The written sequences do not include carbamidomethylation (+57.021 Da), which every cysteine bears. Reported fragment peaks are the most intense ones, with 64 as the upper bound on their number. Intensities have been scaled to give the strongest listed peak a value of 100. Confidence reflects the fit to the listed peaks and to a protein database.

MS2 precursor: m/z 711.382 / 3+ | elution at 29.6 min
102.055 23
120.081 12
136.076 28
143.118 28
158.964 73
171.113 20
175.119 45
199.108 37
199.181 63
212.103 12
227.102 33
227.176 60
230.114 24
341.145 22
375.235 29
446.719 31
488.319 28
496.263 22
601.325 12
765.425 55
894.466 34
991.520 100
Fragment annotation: 102.06 is E immonium, 136.08 is Y immonium, 143.12 is internal GL-CO, 171.11 is internal GL, 175.12 is y1, 199.11 is internal PE-CO, 199.18 is a2, 212.10 is internal TQ-H2O, 227.10 is internal PE, 227.18 is b2, 230.11 is internal TQ, 341.15 is internal PEN, 375.24 is y3, 488.32 is y4, 496.26 is y8++, 765.43 is y6, 894.47 is y7, 991.52 is y8
Best candidate: LLVTQTAEGLDPENYLSIR - very likely
Molecular formula: C94H154N24O32
Cleavages seen: 7 of 18
Source protein: Nidogen 2 (NID2, F6VYL1)
Species: Equus caballus
Residues whose order the peaks leave open: V3-D11, N14-Y15, S17-I18

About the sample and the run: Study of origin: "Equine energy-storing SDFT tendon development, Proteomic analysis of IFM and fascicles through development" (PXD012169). Sample organism: Equus caballus. Experimental condition: material: superficial digital flexor tendon interfascicular matrix; time: 1-2 years. Digestion: trypsin. Instrument of acquisition: Q Exactive.